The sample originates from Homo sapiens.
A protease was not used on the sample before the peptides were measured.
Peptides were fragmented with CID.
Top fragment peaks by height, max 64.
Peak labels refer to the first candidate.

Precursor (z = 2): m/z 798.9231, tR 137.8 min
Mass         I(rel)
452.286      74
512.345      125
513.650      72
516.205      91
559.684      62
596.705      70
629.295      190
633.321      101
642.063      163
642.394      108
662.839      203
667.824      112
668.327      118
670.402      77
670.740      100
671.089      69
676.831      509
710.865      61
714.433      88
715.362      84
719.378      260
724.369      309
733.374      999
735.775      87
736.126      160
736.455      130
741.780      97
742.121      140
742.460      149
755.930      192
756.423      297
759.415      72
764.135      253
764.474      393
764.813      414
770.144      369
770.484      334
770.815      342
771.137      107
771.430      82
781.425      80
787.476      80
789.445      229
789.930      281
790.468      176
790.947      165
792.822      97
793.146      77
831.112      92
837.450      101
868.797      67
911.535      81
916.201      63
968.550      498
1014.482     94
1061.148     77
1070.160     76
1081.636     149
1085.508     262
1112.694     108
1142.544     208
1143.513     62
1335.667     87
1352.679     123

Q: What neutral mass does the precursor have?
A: With 1.00728 as the proton mass, (m/z − 1.00728) × 2 = 1595.832 Da.

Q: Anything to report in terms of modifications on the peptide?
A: No, none.

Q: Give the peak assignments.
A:
* 512.345 = y5
* 911.535 = y9
* 968.550 = y10 +G
* 1081.636 = y11 +L
* 516.205 = b4
* 629.295 = b5 +L
* 1014.482 = b9
* 1085.508 = b10 +A
* 1142.544 = b11 +G
* 1352.679 = b13 +PL
* 676.831 = b13^2
* 733.374 = b14^2 +L
* 667.824 = b13-H2O^2
* 668.327 = b13-NH3^2
* 724.369 = b14-H2O^2
* 789.930 = precursor-H2O^2

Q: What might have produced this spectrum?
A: AEEWLGGRDAGPLLI
Match probability: 99%

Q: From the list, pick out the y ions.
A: y5, y9, y10 and y11.

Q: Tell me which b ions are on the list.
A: b4, b5, b9, b10, b11, b13 and b14.

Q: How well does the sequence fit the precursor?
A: Against the calculated m/z of 798.9227, the error is +0.6 ppm.